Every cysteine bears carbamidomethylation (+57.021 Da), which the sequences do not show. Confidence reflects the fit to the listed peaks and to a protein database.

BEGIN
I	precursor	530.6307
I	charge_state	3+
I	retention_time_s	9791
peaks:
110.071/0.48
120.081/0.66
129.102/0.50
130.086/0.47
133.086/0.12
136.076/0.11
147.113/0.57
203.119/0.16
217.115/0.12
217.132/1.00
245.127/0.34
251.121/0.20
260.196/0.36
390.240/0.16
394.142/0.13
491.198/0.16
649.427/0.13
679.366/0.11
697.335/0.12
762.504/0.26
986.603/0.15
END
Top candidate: PFMDISHLIYLLK
P(correct): 0.99
Chemical formula: C77H120N16O18S | Explained intensity: 87% | Cleavages seen: 7 of 12 | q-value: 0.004 | Species: Plasmodium berghei | Order taken from the database: P1-F2, M3-D4, S6-H7, I9-L11
Peaks accounted for:
110.071: immonium H
120.081: immonium F
129.102: y1-H2O
130.086: y1-NH3
136.076: immonium Y
147.113: y1
217.132: a2
245.127: b2
260.196: y2
390.240: int LIY
394.142: int FMD
491.198: b4
649.427: y5
762.504: y6
986.603: y8

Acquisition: The digesting enzyme was trypsin. These spectra were measured on Q Exactive Plus.